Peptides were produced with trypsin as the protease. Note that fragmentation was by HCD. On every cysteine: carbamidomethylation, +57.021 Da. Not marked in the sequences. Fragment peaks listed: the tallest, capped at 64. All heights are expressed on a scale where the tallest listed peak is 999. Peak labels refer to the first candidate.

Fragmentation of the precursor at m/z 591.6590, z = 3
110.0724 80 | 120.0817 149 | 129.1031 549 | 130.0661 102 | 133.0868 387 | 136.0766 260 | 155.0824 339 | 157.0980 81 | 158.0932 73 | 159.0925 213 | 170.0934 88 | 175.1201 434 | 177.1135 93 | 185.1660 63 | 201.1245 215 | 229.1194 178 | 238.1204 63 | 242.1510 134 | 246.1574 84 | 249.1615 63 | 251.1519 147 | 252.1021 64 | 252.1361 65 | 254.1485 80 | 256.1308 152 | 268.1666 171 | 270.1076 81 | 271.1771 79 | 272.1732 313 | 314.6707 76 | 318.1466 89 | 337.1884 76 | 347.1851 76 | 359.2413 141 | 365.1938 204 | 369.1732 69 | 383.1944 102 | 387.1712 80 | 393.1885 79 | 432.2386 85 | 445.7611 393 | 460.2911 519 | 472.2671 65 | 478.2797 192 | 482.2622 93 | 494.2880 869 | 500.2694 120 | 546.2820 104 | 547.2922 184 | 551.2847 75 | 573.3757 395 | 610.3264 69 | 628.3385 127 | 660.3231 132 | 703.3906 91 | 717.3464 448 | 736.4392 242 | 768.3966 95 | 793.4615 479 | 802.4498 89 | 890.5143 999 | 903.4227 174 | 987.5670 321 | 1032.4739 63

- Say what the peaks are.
  175.1201 (y1) | 359.2413 (y3) | 460.2911 (y4) | 573.3757 (y5) | 736.4392 (y6) | 793.4615 (y7) | 890.5143 (y8) | 445.7611 (y8 2+) | 987.5670 (y9) | 494.2880 (y9 2+) | 229.1194 (b2) | 500.2694 (b5) | 628.3385 (b6) | 158.0932 (y1-NH3) | 271.1771 (y2-NH3) | 482.2622 (b5-H2O) | 610.3264 (b6-H2O) | 768.3966 (b8-H2O) | 201.1245 (a2) | 155.0824 (int. PG) | 238.1204 (int. ASP-H2O) | 242.1510 (int. LQ) | 252.1361 (int. PPG) | 256.1308 (int. ASP) | 318.1466 (int. PGY) | 136.0766 (immonium Y)

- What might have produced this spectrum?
  VEGTLQASPPGYLTALR (99%)

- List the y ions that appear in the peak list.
  y1, y3, y4, y5, y6, y7, y8 and y9.

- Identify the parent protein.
  Ectonucleoside triphosphate diphosphohydrolase 6 (ENTPD6, O75354), residues 265 to 281.

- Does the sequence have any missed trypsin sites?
  The peptide contains none.